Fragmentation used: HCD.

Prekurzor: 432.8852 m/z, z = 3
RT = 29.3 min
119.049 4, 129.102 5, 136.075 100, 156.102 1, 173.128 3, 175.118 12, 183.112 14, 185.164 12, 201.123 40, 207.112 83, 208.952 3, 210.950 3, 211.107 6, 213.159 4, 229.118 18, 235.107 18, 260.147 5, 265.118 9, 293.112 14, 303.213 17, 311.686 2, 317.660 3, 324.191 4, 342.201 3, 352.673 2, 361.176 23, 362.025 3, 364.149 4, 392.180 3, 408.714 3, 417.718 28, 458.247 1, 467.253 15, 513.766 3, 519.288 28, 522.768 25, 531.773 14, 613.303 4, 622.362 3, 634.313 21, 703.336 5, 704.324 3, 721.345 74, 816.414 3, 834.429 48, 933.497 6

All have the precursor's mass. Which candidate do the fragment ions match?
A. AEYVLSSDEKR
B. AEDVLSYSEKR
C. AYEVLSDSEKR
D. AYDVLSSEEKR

AYEVLSDSEKR, choice C.

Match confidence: 0.99
Peak assignments: {"imm Y": 136.075, "int(LS-CO)": 173.128, "y1": 175.118, "int(LS-H2O)": 183.112, "int(VL-CO)": 185.164, "int(LS)": 201.123, "a2": 207.112, "int(EV-H2O)": 211.107, "int(VL)": 213.159, "int(EV)": 229.118, "b2": 235.107, "y4^2": 260.147, "int(YE-CO)": 265.118, "int(YE)": 293.112, "y2": 303.213, "y5^2": 317.660, "int(EVL-H2O)": 324.191, "int(EVL)": 342.201, "y6^2": 361.176, "b3": 364.149, "int(YEV)": 392.180, "y7-H2O^2": 408.714, "y7^2": 417.718, "y8-H2O^2": 458.247, "y8^2": 467.253, "y4": 519.288, "y9-H2O^2": 522.768, "y9^2": 531.773, "y10^2": 613.303, "y5": 634.313, "y6-H2O": 703.336, "y6-NH3": 704.324, "y6": 721.345, "y7-H2O": 816.414, "y7": 834.429, "y8": 933.497}